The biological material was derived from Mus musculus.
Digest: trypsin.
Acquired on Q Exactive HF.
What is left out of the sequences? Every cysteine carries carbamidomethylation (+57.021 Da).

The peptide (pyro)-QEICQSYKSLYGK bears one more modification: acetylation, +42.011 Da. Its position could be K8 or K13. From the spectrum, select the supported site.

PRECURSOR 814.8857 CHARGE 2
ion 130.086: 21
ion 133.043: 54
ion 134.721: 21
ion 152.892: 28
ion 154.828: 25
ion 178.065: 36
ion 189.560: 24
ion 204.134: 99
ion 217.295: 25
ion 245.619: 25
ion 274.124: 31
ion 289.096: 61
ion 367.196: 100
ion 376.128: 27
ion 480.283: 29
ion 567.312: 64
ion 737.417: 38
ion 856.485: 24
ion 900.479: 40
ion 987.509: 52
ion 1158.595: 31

Supporting ion data: y2 at 204.134, y3 at 367.196 and y5 at 567.312. Fit: K8, not K13. The modification is on K8: (pyro)-QEICQSYK(ac)SLYGK.

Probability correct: 0.99
Ions assigned:
  204.13 y2
  367.20 y3
  480.28 y4
  567.31 y5
  737.42 y6
  900.48 y7
  987.51 y8
  130.09 y1-NH3
  274.12 int IC
  289.10 int CQ
  376.13 int CQS
  133.04 imm C(cam)